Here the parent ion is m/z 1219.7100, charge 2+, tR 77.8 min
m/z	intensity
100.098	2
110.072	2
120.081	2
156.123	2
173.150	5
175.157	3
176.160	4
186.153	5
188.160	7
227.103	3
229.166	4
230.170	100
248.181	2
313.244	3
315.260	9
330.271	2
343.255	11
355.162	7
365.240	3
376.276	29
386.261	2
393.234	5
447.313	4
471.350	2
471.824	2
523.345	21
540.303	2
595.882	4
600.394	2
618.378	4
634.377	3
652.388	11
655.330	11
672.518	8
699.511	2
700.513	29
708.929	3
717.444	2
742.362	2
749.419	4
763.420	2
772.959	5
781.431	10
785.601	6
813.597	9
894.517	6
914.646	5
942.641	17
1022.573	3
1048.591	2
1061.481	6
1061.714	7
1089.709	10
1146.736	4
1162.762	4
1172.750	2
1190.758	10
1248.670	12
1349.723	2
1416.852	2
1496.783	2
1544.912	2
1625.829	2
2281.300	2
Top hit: (+229.16)-IK(+229.16)IEFTPEQIEEFK(+229.16)
Confidence: firm
Modifications: a TMT 6/10/11-plex tag on the N-terminus, a TMT 6/10/11-plex tag on K2 and a TMT 6/10/11-plex tag on K14
Calculated monoisotopic mass: 2437.4077 Da
Observed mass: 2437.405 Da
Order not shown by the fragments: P7-E8
Marked peaks: 120.081 imm F | 227.103 int(PE) | 230.170 tag ion | 315.260 a1 | 343.255 b1 | 355.162 int(PEQ) | 376.276 y1 | 471.350 int(K(+229.16)I) | 523.345 y2 | 600.394 int(K(+229.16)IE) | 634.377 y3-H2O | 652.388 y3 | 672.518 a2 | 700.513 b2 | 708.929 b8++ | 763.420 y4-H2O | 772.959 b9++ | 781.431 y4 | 785.601 a3 | 813.597 b3 | 894.517 y5 | 914.646 a4 | 942.641 b4 | 1022.573 y6 | 1048.591 y13++ | 1061.714 a5 | 1089.709 b5 | 1162.762 a6 | 1172.750 b6-H2O | 1190.758 b6 | 1248.670 y8 | 1349.723 y9 | 1416.852 b8 | 1496.783 y10 | 1544.912 b9 | 1625.829 y11

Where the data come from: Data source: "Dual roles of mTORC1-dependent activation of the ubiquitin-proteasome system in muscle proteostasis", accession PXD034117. The sample comes from Mus musculus. Conditions of this sample: material: skeletal muscle. The proteins underwent trypsin digestion. Instrument for these spectra: Q Exactive HF.